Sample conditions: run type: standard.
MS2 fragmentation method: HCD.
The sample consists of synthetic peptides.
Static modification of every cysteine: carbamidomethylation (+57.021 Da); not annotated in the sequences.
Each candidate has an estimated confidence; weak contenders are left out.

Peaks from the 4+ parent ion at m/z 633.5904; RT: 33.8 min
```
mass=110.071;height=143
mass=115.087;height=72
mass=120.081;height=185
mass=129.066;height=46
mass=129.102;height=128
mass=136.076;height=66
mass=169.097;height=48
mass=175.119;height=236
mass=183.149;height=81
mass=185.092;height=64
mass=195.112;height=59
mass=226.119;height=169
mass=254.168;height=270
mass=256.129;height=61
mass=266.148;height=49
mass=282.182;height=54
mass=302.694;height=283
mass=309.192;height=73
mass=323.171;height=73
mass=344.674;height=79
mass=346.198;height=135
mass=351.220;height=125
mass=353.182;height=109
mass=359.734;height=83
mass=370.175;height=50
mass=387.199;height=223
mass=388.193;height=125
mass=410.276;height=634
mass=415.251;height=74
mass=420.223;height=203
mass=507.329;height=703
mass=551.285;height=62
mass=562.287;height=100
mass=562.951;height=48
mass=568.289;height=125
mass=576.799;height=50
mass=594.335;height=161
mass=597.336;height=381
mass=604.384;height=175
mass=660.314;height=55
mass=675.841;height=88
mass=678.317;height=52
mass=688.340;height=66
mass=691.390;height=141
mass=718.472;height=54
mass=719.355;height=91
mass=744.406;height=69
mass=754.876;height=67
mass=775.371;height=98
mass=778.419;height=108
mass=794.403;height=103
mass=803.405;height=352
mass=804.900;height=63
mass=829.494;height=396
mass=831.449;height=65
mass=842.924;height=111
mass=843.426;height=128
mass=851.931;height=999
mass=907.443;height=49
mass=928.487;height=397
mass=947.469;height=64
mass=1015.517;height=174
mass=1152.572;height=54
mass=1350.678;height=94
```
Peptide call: KPLAPPPQPPASPTHSPSFPIPDR
Probability: 99%
Modifications: none
Calculated monoisotopic mass: 2530.3332 Da
Mass error: -0.3 ppm
Explained intensity: 80%
Order not shown by the fragments: K1-A4, P13-T14, P17-S18, P20-I21, P22-D23
Fragment assignments: y1 175.119, y3 387.199, y5 597.336, y6 744.406, y8 928.487, y9 1015.517, y10 1152.572, y10++ 576.799, y12 1350.678, y12++ 675.841, y13++ 719.355, y14++ 754.876, y15++ 803.405, y16++ 851.931, y16+++ 568.289, b4 410.276, b5 507.329, b5++ 254.168, b6 604.384, b6++ 302.694, b7++ 351.220, b8 829.494, b8++ 415.251, y3-NH3 370.175, y15-H2O++ 794.403, y16-H2O++ 842.924, y16-NH3++ 843.426, y17-NH3++ 907.443, internal-AP 169.097, internal-SP 185.092, internal-PP 195.112, internal-PQ 226.119, internal-PAS 256.129, internal-APP 266.148, internal-PLA 282.182, internal-PPQ 323.171, internal-PPAS 353.182, internal-PPPQ 420.223, internal-PPASPT 551.285, imm H 110.071, imm F 120.081